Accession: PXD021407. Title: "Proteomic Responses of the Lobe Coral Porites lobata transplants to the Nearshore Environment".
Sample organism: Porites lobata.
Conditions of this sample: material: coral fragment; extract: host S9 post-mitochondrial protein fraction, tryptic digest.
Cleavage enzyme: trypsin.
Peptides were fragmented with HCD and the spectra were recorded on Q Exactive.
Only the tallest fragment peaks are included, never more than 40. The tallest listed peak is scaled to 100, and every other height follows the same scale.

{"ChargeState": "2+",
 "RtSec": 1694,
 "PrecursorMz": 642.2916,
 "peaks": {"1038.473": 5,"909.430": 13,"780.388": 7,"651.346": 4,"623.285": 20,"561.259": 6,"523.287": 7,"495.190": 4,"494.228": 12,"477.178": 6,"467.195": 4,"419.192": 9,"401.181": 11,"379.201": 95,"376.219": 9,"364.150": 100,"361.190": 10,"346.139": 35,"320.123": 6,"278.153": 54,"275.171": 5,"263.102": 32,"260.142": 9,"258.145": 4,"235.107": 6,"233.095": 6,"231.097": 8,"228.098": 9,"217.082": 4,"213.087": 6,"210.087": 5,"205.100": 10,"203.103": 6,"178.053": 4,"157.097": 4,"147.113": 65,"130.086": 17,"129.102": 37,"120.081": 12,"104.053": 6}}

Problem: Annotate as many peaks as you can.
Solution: 147.113 is y1 +K; 275.171 is y2 +Q; 376.219 is y3 +T; 523.287 is y4 +F; 651.346 is y5 +Q; 780.388 is y6 +E; 909.430 is y7 +E; 1038.473 is y8 +E; 129.102 is y1-18; 130.086 is y1-17; 258.145 is y2-17; 561.259 is y9-18(2+); 228.098 is b3-18; 120.081 is imm. F

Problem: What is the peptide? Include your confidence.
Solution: GSTEEEQFTQK
Confidence in the match: 99%

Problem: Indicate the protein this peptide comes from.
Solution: isocitrate lyase (PLOB_00011251, A0ABN8NG11), residues 408 to 418 (other genes whose proteins hold it: 1).

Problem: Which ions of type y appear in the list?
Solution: y1, y2, y3, y4, y5, y6, y7 and y8.